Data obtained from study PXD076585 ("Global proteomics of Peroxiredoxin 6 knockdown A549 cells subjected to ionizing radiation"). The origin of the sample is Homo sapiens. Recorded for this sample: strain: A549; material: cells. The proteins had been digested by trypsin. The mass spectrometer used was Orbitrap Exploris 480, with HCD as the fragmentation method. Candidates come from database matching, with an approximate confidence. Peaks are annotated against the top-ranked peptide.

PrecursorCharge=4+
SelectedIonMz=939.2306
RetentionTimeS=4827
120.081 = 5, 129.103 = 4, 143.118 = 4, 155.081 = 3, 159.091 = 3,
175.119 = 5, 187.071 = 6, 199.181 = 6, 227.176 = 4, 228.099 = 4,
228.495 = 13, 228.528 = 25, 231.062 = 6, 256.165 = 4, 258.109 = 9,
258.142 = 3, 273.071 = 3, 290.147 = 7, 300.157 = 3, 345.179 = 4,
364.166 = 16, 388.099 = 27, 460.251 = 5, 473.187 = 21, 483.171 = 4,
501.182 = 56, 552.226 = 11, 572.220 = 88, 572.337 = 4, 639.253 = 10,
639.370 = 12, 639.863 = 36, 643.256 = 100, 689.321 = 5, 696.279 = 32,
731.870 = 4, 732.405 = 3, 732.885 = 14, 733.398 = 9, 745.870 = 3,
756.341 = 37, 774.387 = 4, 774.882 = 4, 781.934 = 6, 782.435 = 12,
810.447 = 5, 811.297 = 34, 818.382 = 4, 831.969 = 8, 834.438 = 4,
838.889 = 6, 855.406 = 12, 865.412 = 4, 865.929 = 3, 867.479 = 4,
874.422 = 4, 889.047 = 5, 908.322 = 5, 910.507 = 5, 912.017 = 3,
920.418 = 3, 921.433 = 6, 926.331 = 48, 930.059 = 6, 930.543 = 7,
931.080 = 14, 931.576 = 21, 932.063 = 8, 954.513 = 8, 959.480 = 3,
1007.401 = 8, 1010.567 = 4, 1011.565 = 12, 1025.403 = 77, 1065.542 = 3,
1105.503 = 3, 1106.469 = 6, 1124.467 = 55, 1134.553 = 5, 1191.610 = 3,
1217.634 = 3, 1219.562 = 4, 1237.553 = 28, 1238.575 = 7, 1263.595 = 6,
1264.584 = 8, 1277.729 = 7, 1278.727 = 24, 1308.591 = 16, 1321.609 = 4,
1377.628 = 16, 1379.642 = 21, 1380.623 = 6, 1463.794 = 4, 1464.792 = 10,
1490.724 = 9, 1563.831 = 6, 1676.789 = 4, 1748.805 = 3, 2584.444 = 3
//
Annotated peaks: y1 at 175.119, y2 at 290.147, y4 at 460.251, y8 at 910.507, y9 at 1011.565, y12 at 1278.727, y12 2+ at 639.863, y14 at 1464.792, y14 2+ at 732.885, y15 at 1563.831, y15 2+ at 782.435, y16 2+ at 831.969, y17 2+ at 867.479, y19 2+ at 954.513, y25 2+ at 1217.634, b2 at 227.176, b9 at 1134.553, b10 at 1263.595, b12 at 1377.628, b12 2+ at 689.321, b13 at 1490.724, b13 2+ at 745.870, b14 2+ at 774.387, b15 at 1676.789, b15 2+ at 838.889, b16 2+ at 874.422, b24 2+ at 1238.575, b16-H2O 2+ at 865.412, a2 at 199.181
Interpretation: ILTVEDHYYEGGIGEAVSSAVVGEPGITVTHLAVN[Deamidated]R (0.98)
Modifications: deamidation on N35 | Intensity explained: 19% | Bond coverage: 20 of 35 | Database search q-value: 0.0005 | Protein match: Transketolase (TKT, P29401) | Residues: 556-591 | Species: Homo sapiens